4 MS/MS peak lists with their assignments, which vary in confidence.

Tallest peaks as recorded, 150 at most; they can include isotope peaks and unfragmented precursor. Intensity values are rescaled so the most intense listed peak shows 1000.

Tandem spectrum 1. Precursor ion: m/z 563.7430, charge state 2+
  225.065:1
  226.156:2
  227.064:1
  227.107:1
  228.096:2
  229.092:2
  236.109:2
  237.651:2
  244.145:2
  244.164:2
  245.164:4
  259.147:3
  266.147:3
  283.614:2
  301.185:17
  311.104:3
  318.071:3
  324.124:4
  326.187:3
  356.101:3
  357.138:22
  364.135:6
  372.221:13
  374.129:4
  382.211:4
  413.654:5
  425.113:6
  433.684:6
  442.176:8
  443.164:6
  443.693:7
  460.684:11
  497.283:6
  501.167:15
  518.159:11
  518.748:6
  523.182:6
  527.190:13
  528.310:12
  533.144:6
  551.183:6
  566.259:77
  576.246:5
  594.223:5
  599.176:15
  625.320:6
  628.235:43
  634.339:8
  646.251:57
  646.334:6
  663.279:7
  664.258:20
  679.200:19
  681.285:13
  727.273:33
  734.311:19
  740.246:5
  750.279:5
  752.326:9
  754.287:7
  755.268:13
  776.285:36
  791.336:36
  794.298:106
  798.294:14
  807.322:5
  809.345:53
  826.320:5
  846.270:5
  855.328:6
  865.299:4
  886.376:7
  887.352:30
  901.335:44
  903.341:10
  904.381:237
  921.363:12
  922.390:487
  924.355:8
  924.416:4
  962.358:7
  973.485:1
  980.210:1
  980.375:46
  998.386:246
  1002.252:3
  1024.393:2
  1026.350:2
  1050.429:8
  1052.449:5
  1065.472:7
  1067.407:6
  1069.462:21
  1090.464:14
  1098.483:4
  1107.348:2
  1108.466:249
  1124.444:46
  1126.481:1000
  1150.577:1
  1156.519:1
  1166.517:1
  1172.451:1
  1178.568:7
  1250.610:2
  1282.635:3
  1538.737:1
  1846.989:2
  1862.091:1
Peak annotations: none made
Peptide: unassigned

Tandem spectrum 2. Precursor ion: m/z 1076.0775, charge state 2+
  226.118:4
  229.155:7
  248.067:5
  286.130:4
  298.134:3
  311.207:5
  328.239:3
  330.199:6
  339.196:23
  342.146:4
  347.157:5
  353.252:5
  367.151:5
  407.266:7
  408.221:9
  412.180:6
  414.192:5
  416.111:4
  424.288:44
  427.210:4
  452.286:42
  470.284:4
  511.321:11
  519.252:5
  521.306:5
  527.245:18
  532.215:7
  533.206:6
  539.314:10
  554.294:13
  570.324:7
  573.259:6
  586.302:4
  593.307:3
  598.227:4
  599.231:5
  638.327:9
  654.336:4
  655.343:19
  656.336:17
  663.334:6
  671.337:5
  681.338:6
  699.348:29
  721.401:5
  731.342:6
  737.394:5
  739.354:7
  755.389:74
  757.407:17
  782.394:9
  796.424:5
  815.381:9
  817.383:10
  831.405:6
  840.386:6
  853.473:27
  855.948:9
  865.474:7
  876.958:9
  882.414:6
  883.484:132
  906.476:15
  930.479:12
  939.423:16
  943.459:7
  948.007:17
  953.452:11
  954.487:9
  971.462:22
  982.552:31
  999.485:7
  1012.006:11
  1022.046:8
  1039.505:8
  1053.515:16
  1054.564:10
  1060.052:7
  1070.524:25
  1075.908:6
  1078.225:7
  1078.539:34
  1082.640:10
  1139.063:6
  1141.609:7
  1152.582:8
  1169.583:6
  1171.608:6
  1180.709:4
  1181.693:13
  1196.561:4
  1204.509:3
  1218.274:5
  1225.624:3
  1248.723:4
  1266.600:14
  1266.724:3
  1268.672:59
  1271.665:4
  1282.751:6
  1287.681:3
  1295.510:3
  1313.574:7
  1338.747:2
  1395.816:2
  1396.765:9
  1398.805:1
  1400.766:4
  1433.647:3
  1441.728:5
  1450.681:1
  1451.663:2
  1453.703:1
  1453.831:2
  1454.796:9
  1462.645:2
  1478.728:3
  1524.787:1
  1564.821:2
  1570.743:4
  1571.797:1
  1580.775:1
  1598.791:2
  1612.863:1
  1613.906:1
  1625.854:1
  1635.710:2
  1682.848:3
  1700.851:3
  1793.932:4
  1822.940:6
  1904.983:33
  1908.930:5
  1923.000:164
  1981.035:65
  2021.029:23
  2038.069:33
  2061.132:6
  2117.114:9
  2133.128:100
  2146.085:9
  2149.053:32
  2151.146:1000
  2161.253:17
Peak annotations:
  554.294 b5-H2O
  586.302 y9(2+)
  865.474 b8-H2O
  883.484 b8
  1171.608 y9
  1268.672 b11
  1682.848 b15-H2O
  1700.851 b15
Peptide: VVGRC(+57.02)LPTPKC(+57.02)HTPPLYR - 0.55

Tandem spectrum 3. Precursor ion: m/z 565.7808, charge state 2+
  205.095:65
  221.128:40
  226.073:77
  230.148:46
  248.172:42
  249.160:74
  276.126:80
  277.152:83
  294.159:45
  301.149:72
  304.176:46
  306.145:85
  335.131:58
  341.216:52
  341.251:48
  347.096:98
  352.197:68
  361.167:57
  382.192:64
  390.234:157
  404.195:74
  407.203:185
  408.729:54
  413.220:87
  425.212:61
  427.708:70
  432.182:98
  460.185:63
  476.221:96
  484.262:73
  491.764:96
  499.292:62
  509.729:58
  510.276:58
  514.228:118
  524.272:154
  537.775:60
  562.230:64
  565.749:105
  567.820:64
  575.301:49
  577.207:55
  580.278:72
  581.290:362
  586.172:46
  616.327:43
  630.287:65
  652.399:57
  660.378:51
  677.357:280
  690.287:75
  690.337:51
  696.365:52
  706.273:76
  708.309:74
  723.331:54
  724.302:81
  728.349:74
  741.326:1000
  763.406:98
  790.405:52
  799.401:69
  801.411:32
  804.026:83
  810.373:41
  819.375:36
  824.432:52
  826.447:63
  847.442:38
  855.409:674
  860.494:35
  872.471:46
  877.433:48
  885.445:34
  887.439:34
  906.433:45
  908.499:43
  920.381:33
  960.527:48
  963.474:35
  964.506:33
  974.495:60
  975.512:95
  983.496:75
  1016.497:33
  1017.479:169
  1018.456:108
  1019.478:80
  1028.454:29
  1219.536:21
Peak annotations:
  230.148 y2-H2O
  249.160 a2
  277.152 b2
  390.234 b3
  427.708 y7(2+)
  460.185 internal-LC(+57.02)GE
  524.272 y4
  581.290 y5
  724.302 y6-NH3
  741.326 y6
  1017.479 y8
Peptide: LYLC(+57.02)GEFTK - 0.80

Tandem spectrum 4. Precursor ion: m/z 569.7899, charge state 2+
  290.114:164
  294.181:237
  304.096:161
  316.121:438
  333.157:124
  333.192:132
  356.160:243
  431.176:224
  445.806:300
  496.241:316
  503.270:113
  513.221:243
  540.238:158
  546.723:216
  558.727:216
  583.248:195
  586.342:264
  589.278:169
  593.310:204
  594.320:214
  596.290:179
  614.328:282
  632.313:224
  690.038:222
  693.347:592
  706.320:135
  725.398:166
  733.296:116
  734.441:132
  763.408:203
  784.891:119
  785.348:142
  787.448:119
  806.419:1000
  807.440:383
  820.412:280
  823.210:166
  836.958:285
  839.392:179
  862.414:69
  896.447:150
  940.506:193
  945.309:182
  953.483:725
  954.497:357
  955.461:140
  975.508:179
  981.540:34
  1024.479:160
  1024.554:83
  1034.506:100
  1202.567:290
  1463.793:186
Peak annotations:
  333.157 b3
  333.192 y2
  589.278 y4-NH3
  693.347 y5
  806.419 y6
  953.483 y7
Peptide: NAFISC(+57.02)IWK - 0.70

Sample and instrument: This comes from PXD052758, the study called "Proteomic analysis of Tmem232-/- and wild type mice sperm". Organism of origin: Mus musculus. enzyme=trypsin. The data come from timsTOF Pro. Note that fragments of known charge are reported as if singly charged.